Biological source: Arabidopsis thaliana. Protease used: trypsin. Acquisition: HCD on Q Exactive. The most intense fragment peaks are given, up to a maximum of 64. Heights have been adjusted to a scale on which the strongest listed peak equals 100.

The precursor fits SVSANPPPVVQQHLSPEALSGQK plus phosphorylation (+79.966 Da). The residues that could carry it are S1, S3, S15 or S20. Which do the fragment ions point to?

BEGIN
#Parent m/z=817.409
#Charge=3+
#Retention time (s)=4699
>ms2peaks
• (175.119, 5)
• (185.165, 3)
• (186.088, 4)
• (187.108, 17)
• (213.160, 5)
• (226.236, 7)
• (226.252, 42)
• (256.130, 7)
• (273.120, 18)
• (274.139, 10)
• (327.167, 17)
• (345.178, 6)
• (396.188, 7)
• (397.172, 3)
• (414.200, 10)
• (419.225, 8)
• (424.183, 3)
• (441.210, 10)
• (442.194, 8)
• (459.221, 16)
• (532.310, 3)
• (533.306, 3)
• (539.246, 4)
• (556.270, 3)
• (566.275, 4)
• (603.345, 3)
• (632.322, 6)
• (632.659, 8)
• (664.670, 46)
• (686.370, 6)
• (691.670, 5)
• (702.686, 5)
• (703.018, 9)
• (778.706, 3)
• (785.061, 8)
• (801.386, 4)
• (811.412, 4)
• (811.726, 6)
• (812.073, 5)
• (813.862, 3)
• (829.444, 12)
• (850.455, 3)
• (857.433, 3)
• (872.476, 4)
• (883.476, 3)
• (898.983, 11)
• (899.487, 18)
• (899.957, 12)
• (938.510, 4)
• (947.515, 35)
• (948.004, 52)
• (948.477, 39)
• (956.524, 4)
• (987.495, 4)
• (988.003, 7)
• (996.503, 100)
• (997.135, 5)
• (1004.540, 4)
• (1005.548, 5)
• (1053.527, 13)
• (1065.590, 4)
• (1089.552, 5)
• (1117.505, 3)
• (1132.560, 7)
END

The assignment to S15 agrees with y4 at 419.225, y6 at 603.345 and y8 at 829.444, while the assignment to S20 does not. b5 at 459.221, y18^2+ at 996.503 and y19^2+ at 1053.527 can be explained by S15 but not by S3. b2 at 187.108, b5 at 459.221 and y18^2+ at 996.503 can be matched with the modification on S15, but not with it on S1. The modified residue is S15: SVSANPPPVVQQHLS[Phospho]PEALSGQK.

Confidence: high, 99%
Fragment annotation: y4 (419.225), y5 (532.310), y6 (603.345), y8 (829.444), y14^2+ (801.386), y18^2+ (996.503), y19^2+ (1053.527), y21^2+ (1132.560), b2 (187.108), b3 (274.139), b4 (345.178), b5 (459.221), b6 (556.270), y16-H3PO4^2+ (850.455), y17-H3PO4^2+ (898.983), y18-H3PO4^2+ (947.515), y18-H2O^2+ (987.495), y19-H3PO4^2+ (1004.540), b3-H2O (256.130), b4-H2O (327.167), b5-H2O (441.210), b5-NH3 (442.194), b6-NH3 (539.246), parent-H2O^3+ (811.412), parent-NH3^3+ (811.726), internal AN (186.088), internal SAN (273.120), y17-H3PO4^2+ 13C (899.487), y18-H2O^2+ 13C (988.003)